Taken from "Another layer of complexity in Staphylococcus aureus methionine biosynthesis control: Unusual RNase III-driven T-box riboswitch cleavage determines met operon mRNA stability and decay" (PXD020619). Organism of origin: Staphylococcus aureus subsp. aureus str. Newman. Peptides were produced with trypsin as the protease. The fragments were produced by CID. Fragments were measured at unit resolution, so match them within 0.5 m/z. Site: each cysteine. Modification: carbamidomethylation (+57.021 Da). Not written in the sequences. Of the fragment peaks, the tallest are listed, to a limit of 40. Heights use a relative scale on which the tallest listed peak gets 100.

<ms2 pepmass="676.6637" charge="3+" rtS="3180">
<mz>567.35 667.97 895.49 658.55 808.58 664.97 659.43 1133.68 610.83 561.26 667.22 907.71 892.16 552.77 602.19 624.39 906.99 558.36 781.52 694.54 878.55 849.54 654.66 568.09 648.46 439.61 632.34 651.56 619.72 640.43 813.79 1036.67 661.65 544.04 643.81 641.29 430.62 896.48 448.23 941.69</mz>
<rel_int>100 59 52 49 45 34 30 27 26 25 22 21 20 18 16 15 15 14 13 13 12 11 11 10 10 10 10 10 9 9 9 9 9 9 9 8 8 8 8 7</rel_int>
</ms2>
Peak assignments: 561.26: b11++, 567.35: y10++, 610.83: b12++, 624.39: y11++, 667.97: b13++, 694.54: y6, 781.52: b8, 808.58: y7, 849.54: b16++, 878.55: b9-NH3, 895.49: b9, 896.48: b9 isotope, 907.71: y8, 941.69: b18++, 1036.67: y9, 1133.68: y10
Best candidate: GGNHVTSQNPEVNYEALAK
Chance of being right: 99%
Modified residues: none | Precursor error: -0.8 ppm | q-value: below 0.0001 | Source protein: Chaperone protein ClpB (clpB, Q99VB5) | Species: Staphylococcus aureus | Precursor neutral mass: 2026.969 Da | Order not fixed by the main ion series: G1-Q8, Y14-A16, L17-A18